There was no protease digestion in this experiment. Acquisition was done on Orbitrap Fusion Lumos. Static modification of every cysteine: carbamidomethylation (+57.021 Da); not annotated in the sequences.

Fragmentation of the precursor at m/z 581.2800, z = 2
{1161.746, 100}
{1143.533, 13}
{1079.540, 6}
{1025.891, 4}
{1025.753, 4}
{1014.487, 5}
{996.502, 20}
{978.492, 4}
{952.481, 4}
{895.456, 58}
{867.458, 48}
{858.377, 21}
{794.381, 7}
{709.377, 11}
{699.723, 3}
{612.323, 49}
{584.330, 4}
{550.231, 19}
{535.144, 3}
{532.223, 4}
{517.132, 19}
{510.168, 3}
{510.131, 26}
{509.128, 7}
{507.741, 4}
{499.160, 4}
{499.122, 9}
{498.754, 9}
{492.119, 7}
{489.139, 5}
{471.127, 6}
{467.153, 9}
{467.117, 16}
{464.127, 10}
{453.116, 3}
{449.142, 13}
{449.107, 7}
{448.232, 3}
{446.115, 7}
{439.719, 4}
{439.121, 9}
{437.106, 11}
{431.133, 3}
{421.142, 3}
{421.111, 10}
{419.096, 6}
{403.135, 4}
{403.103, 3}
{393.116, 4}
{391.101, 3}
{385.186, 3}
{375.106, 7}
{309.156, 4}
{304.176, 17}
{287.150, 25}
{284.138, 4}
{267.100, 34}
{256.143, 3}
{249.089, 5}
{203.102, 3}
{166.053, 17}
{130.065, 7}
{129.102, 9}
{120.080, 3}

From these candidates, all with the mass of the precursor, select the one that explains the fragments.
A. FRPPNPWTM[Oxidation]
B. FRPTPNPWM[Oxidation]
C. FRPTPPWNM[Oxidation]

Candidate A. For the b and y ions, the match counts are 13 for A, 7 for B and 7 for C.

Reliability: 0.99
Matched peaks:
  166.05 y1
  267.10 y2
  550.23 y4
  858.38 y7
  1014.49 y8
  507.74 y8++
  304.18 b2
  612.32 b5
  709.38 b6
  895.46 b7
  448.23 b7++
  996.50 b8
  498.75 b8++
  203.10 y2-CH4SO
  249.09 y2-H2O
  532.22 y4-H2O
  794.38 y7-CH4SO
  287.15 b2-NH3
  439.72 b7-NH3++
  978.49 b8-H2O
  584.33 a5
  867.46 a7
  256.14 int(PW-CO)
  284.14 int(PW)
  309.16 int(PPN)
  385.19 int(PWT)
  120.08 immonium F